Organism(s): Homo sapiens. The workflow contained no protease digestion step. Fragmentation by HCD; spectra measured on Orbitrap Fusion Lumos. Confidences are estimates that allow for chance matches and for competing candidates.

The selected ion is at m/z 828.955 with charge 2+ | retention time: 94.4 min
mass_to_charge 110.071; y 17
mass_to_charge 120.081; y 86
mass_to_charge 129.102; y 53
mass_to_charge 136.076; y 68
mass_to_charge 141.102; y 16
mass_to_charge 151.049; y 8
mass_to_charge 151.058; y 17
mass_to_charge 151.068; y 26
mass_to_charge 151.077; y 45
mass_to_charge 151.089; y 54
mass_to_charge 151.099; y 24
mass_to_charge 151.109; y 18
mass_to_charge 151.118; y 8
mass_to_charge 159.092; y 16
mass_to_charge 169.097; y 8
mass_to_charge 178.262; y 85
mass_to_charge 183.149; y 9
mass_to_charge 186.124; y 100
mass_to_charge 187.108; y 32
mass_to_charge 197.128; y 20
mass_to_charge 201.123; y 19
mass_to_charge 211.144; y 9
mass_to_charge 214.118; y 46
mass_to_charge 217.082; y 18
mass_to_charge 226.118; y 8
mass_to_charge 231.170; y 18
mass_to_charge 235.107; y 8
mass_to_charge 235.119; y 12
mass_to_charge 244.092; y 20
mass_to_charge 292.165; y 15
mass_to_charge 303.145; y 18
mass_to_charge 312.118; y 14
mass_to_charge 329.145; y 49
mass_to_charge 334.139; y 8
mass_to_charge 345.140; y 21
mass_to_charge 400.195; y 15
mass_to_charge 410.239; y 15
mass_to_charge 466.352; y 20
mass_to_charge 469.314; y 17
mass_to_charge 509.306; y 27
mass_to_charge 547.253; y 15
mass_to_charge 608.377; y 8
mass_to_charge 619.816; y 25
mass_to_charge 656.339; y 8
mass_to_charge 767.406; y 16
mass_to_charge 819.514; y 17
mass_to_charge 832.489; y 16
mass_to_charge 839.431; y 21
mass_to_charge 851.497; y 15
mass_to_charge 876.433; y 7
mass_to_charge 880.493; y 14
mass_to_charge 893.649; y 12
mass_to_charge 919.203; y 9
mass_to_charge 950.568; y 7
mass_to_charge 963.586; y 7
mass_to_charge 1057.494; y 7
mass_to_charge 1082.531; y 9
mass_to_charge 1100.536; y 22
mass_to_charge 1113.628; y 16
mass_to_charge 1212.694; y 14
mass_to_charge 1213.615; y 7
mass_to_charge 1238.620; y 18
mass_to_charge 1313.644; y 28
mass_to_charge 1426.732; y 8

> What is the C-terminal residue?
Residue: leucine or isoleucine (L/I).

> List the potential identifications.
NVDFAFSLYKQLVL - 99%

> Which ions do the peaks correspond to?
mz,ion
120.08,F immonium
136.08,Y immonium
186.12,a2
214.12,b2
231.17,y2
312.12,b3-NH3
329.15,b3
334.14,internal-DFA
469.31,internal-KQLV
547.25,b5
963.59,y8
1057.49,b9
1313.64,b11
1426.73,b12

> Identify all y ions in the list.
y2 and y8.

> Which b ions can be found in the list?
b2, b3, b5, b9, b11 and b12.

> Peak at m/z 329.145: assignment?
Ion: b3. m/z: 329.145. Corresponds to the first 3 residues (NVD), charge 1+.

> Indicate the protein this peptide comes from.
Alpha-1-antichymotrypsin (SERPINA3, P01011), residues 53 to 66.